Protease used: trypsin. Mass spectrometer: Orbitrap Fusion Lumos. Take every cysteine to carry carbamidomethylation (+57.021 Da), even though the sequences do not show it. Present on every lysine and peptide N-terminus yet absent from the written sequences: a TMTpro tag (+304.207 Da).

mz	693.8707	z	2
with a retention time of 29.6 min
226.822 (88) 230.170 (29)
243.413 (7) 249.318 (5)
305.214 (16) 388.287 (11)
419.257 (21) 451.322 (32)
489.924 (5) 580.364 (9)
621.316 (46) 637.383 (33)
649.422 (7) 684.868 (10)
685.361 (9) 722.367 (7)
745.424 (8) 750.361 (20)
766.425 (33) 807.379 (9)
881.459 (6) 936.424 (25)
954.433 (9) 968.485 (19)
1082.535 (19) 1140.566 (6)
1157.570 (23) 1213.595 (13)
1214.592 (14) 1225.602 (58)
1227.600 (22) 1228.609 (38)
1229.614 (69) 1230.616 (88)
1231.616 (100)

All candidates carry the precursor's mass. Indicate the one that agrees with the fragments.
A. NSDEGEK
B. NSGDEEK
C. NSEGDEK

Candidate A, NSDEGEK. How many b and y ions does each candidate match? 11 for A, 7 for B and 7 for C.

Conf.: almost certain, 99%
Ions assigned: 451.322 = y1+; 580.364 = y2+; 637.383 = y3+; 766.425 = y4+; 881.459 = y5+; 968.485 = y6+; 419.257 = b1+; 621.316 = b3+; 750.361 = b4+; 807.379 = b5+; 936.424 = b6+; 722.367 = a4+; 684.868 = precursor-H2O++; 685.361 = precursor-NH3++; 305.214 = whole tag